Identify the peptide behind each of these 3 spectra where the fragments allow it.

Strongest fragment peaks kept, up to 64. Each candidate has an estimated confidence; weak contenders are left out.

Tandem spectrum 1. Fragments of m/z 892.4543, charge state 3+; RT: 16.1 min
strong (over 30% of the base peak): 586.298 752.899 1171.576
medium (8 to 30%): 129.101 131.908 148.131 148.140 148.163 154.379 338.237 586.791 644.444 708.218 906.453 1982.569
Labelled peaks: no assignments
Proposed sequence: no peptide assigned

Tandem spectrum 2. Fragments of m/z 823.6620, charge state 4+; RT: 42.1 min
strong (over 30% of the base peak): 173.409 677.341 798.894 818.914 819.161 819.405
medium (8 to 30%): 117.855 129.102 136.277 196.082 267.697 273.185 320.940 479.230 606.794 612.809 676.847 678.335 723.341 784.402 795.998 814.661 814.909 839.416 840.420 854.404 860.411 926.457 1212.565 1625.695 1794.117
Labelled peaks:
723.341	y6
860.411	y7 +H
479.230	y8++ +P
1212.565	y11 +PAS
606.794	y11++
798.894	y15++
926.457	y25+++
854.404	y16-NH3++
839.416	b15-NH3++
818.914	p-H2O++++
819.161	p-NH3++++
819.405	p-NH3++++ iso1
Proposed sequence: QGKEAYPTPTKDLHQPSLSPASPHSQGFER as its M+1 isotope - 60%

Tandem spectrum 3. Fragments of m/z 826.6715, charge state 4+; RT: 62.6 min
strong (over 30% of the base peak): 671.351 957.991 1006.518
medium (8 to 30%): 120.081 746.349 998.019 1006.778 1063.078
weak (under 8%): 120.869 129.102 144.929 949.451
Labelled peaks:
957.991	y16++
1006.518	y17++ +P
671.351	y17+++
746.349	b7
120.081	imm. F
Proposed sequence: TEMKQGAPTSFLPPEASQLKPDRQQFQSR as its M+1 isotope - 60%

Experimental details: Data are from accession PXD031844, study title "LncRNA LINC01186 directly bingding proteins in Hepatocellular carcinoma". The biological material was derived from Homo sapiens. Digest: trypsin. Instrument used: Orbitrap Fusion. Fragmentation used: HCD.